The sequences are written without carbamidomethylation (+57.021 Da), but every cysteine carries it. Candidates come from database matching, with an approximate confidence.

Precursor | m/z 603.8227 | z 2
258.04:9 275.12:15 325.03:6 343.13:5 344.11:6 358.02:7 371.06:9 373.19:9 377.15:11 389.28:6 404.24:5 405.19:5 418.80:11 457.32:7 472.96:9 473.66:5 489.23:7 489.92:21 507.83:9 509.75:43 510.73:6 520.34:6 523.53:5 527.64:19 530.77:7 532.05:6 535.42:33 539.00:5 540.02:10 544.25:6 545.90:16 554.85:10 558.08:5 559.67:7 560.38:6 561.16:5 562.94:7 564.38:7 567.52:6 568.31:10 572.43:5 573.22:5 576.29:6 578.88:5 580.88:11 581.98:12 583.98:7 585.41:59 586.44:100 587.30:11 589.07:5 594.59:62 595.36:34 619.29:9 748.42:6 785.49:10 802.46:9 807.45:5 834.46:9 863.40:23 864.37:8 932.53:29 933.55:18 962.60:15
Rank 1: HHFGINKPEK
Probability: 0.95
Close rivals: none
Theoretical neutral mass: 1205.6305 Da
Precursor mass error: +0.3 ppm
Matched intensity: 22%
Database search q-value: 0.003
Precursor neutral mass: 1205.631 Da
Stretches of unproven order: G4-K7, P8-K10
Fragment assignments:
258.04 9 ?
275.12 15 b2
325.03 6 ?
343.13 5 ?
344.11 6 ?
358.02 7 ?
371.06 9 ?
373.19 9 y3
377.15 11 ?
389.28 6 ?
404.24 5 b3-H2O
405.19 5 ?
418.80 11 ?
457.32 7 ?
472.96 9 ?
473.66 5 ?
489.23 7 ?
489.92 21 ?
507.83 9 ?
509.75 43 ?
510.73 6 ?
520.34 6 ?
523.53 5 ?
527.64 19 ?
530.77 7 ?
532.05 6 ?
535.42 33 y9 2+
539.00 5 ?
540.02 10 ?
544.25 6 ?
545.90 16 ?
554.85 10 ?
558.08 5 ?
559.67 7 ?
560.38 6 ?
561.16 5 ?
562.94 7 ?
564.38 7 ?
567.52 6 ?
568.31 10 ?
572.43 5 ?
573.22 5 ?
576.29 6 ?
578.88 5 ?
580.88 11 ?
581.98 12 ?
583.98 7 ?
585.41 59 ?
586.44 100 ?
587.30 11 ?
589.07 5 ?
594.59 62 parent-H2O 2+
595.36 34 ?
619.29 9 ?
748.42 6 ?
785.49 10 y7
802.46 9 ?
807.45 5 ?
834.46 9 b7
863.40 23 ?
864.37 8 ?
932.53 29 y8
933.55 18 y8 iso1
962.60 15 ?

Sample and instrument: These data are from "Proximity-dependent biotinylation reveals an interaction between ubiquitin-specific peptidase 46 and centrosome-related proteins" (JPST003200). Sample origin: Mus musculus. Experimental condition: strain: Neuro2a; material: cells; treatment: biotin; extract: streptavidin pull-down, SDS-PAGE gel slice, in-gel trypsin digest; method: nanoLC C18, LTQ-Orbitrap Velos Pro, data-dependent CID. Proteolytic enzyme: trypsin. Expect fragment mass errors of up to 0.5 m/z.